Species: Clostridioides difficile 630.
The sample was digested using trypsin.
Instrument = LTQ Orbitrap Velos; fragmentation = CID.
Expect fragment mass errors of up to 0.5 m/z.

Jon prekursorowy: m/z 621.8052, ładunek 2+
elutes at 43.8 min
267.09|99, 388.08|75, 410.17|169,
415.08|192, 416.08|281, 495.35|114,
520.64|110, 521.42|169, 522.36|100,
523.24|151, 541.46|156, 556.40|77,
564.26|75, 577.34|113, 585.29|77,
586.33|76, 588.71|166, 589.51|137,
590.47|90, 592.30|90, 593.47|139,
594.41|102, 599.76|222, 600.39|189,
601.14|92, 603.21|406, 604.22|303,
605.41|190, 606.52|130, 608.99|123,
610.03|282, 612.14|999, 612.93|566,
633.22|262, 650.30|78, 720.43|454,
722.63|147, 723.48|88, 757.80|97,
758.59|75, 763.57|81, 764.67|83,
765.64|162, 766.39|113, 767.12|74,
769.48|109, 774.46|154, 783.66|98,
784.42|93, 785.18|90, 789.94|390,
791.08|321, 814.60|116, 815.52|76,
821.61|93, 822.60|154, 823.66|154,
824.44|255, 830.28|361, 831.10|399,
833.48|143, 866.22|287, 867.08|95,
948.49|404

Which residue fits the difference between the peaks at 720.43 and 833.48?
Peak-to-peak difference 113.05; matches leucine or isoleucine (L/I), residue mass 113.08.

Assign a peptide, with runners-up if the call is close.
MYDISGTNITK (0.99)

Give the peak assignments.
y6+ (633.22); y7+ (720.43); y8+ (833.48); y9+ (948.49); y10++ (556.40); b3+ (410.17); b4+ (523.24); b5-H2O+ (592.30); b6-NH3+ (650.30); a2+ (267.09)